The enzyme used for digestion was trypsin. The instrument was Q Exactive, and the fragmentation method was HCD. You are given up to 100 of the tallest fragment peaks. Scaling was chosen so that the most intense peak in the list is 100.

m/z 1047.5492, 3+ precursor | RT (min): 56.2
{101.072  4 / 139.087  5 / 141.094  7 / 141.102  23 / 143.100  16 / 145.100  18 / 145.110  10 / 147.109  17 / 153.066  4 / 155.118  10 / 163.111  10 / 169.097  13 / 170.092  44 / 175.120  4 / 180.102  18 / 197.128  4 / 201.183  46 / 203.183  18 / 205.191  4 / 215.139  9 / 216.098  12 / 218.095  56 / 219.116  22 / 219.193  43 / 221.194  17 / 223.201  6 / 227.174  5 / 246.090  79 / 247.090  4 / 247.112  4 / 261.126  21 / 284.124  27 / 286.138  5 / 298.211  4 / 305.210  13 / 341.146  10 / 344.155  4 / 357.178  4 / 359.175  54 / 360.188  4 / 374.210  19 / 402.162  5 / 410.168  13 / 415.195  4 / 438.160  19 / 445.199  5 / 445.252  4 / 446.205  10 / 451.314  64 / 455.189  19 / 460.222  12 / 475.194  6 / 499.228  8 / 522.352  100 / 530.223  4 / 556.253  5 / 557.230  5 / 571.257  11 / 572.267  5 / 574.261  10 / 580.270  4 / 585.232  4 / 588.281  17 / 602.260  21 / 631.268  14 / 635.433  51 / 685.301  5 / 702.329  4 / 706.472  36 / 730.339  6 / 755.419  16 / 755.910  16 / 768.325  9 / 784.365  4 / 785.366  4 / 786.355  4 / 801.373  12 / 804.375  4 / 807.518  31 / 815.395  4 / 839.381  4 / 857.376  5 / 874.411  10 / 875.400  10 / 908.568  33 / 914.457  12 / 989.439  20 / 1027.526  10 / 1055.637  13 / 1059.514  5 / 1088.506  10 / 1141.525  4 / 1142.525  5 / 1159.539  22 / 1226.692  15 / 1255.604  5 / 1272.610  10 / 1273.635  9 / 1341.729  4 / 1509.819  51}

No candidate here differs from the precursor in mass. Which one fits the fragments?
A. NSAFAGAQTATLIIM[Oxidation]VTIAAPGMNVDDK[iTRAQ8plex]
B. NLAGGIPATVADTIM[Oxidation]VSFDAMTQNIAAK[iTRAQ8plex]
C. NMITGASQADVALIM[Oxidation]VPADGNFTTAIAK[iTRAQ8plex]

C, namely NMITGASQADVALIM[Oxidation]VPADGNFTTAIAK[iTRAQ8plex].

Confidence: firm, 99%
Fragment assignments: 451.314 is y(1) +K[iTRAQ8plex]; 522.352 is y(2) +A; 635.433 is y(3) +I; 706.472 is y(4) +A; 807.518 is y(5) +T; 908.568 is y(6) +T; 1055.637 is y(7) +F; 1226.692 is y(9) +GN; 1341.729 is y(10) +D; 1509.819 is y(12) +PA; 755.419 is y(12)^2; 246.090 is b(2) +NM; 359.175 is b(3) +I; 460.222 is b(4) +T; 588.281 is b(6) +GA; 874.411 is b(9) +SQA; 989.439 is b(10) +D; 1088.506 is b(11) +V; 1159.539 is b(12) +A; 1272.610 is b(13) +L; 499.228 is b(5)-H2O; 571.257 is b(6)-NH3; 785.366 is b(8)-H2O; 786.355 is b(8)-NH3; 857.376 is b(9)-NH3; 1141.525 is b(12)-H2O; 1142.525 is b(12)-NH3; 1255.604 is b(13)-NH3; 218.095 is a(2); 141.102 is internal PA-CO; 169.097 is internal PA; 197.128 is internal VP; 215.139 is internal IT; 216.098 is internal SQ; 219.116 is internal M[Oxidation]V-CO; 227.174 is internal LI; 247.112 is internal M[Oxidation]V; 261.126 is internal IM[Oxidation]; 284.124 is internal PAD; 286.138 is internal ADV; 298.211 is internal ALI; 341.146 is internal PADG; 344.155 is internal GASQ; 357.178 is internal ADVA; 374.210 is internal LIM[Oxidation]; 402.162 is internal SQAD; 455.189 is internal PADGN; 602.260 is internal PADGNF; 101.072 is immonium Q; 305.210 is whole tag